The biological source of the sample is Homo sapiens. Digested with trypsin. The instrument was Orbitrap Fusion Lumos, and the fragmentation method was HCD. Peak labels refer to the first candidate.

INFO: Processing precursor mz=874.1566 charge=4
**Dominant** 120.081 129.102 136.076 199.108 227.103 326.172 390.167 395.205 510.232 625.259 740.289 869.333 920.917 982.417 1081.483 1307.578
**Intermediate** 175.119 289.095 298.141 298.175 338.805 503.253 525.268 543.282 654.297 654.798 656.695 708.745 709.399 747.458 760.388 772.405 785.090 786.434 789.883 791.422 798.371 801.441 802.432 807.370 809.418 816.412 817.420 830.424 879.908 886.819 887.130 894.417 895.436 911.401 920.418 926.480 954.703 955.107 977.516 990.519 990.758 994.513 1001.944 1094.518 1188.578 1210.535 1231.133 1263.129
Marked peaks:
| m/z | ion |
|---|---|
| 120.081 | imm F |
| 136.076 | imm Y |
| 175.119 | y1 |
| 199.108 | int(TP) |
| 227.103 | int(PE) |
| 298.141 | int(APE) |
| 326.172 | int(PEV) |
| 390.167 | int(PEY) |
| 395.205 | y3 |
| 503.253 | int(PEYL) |
| 510.232 | y4 |
| 525.268 | b5-18 |
| 543.282 | b5 |
| 625.259 | y5 |
| 654.297 | y11^2+ |
| 654.798 | y11^2+ isotope |
| 740.289 | y6 |
| 798.371 | b15-18^2+ |
| 807.370 | b15^2+ |
| 869.333 | y7 |
| 920.418 | b17^2+ |
| 920.917 | b17^2+ isotope |
| 982.417 | y8 |
| 1001.944 | b18^2+ |
| 1081.483 | y9 |
| 1210.535 | y10 |
| 1307.578 | y11 |
What it could be:
1) EGIKDGATM[+15.9949]KTFC[+57.0215]GTPEYLAPEVLEDN[+0.9840]DYGR [0.90]
PTMs: oxidation on M9, carbamidomethylation on C13 and deamidation on N27
Calculated mass: 3492.5701 Da
Intensity explained: 68%
Cleavages seen: 14 of 30
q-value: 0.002
Source protein: RAC-alpha serine/threonine-protein kinase (AKT1, P31749)
Position in protein: 298-328
Precursor neutral mass: 3492.597 Da
Stretches of unproven order: E1-D5, G6-T15, P16-E17, L19-A20, Y29-G30